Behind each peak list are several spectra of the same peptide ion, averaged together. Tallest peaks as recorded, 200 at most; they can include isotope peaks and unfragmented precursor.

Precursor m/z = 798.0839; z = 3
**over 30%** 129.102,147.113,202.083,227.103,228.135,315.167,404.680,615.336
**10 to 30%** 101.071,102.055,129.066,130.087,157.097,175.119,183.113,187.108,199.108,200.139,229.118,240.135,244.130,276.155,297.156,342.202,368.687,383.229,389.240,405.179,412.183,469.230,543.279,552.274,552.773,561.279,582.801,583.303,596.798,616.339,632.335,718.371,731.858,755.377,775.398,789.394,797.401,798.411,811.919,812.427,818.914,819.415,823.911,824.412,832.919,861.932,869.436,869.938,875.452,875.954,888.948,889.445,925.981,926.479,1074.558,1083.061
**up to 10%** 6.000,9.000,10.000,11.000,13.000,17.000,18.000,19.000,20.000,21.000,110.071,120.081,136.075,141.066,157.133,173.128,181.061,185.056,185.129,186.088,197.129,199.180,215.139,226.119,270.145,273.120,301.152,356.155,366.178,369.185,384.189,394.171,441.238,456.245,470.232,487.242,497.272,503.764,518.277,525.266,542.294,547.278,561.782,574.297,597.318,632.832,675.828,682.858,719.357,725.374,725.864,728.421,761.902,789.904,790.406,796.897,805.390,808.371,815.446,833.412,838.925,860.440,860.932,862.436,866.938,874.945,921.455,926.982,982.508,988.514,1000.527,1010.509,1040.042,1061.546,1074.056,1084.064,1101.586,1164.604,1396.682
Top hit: AGVSNLLDILSAVTGQSIPELEK with a potassium ion in place of a proton (+37.956 Da) (unlocalised), probability 99%
Protein: Tryptophan--tRNA ligase (trpS, P00954)
Protein's organism: Escherichia coli
What each peak is: a2 at 101.07, immonium E at 102.06, b2 at 129.07, y1-H2O at 129.10, y1-NH3 at 130.09, y1 at 147.11, a3 at 200.14, int GVS-H2O at 226.12, b3 at 228.14, int GVS at 244.13, int GQS at 273.12, y2 at 276.16, b4-H2O at 297.16, int VSN at 301.15, b4 at 315.17, y3 at 389.24, b5-NH3 at 412.18, int PELE at 469.23, int PELE M+1 at 470.23, y4 at 518.28, b6-NH3 at 525.27, b6 at 542.29, y5 at 615.34, y5 M+1 at 616.34, y6 at 728.42, y7 at 815.45, y16-H2O 2+ at 860.44, y16-NH3 2+ at 860.93, y16 2+ at 869.44, y16 2+ M+1 at 869.94, b9 at 921.46, y17 2+ at 925.98, y17 2+ M+1 at 926.48, y17 2+ M+2 at 926.98, y9 at 1000.53, y20-H2O 2+ at 1074.06, y20-H2O 2+ M+1 at 1074.56, y20 2+ at 1083.06, y10 at 1101.59

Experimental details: Species: Escherichia coli. The method of fragmentation was HCD.